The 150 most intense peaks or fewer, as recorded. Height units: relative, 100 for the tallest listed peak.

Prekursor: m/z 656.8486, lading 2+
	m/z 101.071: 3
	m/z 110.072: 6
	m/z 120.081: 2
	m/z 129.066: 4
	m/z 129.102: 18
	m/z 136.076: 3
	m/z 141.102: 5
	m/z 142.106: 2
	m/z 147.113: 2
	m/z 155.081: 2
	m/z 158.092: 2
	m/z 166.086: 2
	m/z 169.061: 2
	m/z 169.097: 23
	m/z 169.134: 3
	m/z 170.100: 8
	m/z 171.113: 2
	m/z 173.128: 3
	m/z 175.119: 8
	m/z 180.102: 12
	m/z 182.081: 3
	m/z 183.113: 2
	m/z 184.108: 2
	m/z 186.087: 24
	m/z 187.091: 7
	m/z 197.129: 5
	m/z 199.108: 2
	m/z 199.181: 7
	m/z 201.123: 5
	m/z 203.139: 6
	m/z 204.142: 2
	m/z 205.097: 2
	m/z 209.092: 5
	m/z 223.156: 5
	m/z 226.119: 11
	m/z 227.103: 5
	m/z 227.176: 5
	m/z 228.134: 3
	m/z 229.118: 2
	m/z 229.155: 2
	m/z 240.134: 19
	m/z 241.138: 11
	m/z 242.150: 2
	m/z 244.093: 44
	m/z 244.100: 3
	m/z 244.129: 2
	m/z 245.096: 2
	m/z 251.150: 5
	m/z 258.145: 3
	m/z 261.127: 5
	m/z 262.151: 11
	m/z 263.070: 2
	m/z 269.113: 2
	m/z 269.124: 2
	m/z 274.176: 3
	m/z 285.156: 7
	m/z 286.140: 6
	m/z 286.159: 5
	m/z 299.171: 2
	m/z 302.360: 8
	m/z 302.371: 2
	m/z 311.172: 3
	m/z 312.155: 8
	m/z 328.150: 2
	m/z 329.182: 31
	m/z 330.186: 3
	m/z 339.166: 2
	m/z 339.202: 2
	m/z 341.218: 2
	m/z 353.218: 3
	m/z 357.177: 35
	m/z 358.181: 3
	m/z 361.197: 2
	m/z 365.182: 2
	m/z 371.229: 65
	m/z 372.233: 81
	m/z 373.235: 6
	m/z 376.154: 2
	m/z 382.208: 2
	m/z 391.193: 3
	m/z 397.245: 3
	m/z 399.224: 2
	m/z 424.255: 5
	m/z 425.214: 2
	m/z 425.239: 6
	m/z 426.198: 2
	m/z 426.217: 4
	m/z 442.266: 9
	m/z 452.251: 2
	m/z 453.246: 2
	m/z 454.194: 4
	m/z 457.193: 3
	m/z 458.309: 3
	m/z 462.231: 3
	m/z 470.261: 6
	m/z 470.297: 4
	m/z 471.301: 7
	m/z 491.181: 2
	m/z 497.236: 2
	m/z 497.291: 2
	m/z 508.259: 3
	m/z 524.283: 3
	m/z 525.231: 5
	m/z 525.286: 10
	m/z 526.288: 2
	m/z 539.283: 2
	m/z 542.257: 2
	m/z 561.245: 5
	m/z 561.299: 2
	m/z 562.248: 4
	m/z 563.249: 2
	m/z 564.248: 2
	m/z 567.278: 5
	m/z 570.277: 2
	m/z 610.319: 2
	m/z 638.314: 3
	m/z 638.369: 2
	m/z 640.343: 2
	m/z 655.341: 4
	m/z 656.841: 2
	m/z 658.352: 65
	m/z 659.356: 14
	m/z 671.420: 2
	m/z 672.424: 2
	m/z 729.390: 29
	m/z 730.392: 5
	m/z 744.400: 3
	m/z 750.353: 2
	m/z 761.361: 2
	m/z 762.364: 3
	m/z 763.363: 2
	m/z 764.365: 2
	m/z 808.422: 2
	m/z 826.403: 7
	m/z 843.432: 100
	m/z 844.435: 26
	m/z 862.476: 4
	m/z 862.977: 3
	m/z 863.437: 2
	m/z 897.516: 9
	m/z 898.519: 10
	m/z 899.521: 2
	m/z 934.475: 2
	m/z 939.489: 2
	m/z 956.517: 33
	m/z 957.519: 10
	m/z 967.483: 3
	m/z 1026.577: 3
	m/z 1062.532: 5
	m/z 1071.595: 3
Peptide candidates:
- AGDLINAPVAESR - almost certain
Formula: C55H93N17O20
Theoretical neutral mass: 1311.6783 Da
Error: +3.3 ppm
Explained intensity: 37%
Bond coverage: 10 of 12
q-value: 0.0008
Precursor neutral mass: 1311.683 Da
Stretches of unproven order: A1-G2, A7-P8
Ions assigned: a2 = 101.071, b2 = 129.066, y1-NH3 = 158.092, y1 = 175.119, b3 = 244.093, b3+i = 245.096, y2 = 262.151, internal-GDL = 286.140, internal-INA = 299.171, a4 = 329.182, a4+i = 330.186, b4-H2O = 339.166, internal-APVA = 339.202, internal-LIN = 341.218, b4 = 357.177, b4+i = 358.181, internal-NAPV = 382.208, y3 = 391.193, internal-GDLI = 399.224, a5 = 442.266, b5-H2O = 452.251, y4 = 462.231, b5 = 470.261, y5 = 561.299, b6-NH3 = 567.278, b7-NH3 = 638.314, y6-H2O = 640.343, y7 = 729.390, y7+i = 730.392, y8-NH3 = 826.403, y8 = 843.432, y8+i = 844.435, y9-NH3 = 939.489, y9 = 956.517, y9+i = 957.519

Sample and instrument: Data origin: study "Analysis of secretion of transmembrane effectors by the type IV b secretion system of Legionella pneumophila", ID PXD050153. The biological source of the sample is Legionella pneumophila. Proteins were cut into peptides with trypsin. For these measurements the instrument was Q Exactive and fragmentation was done by HCD.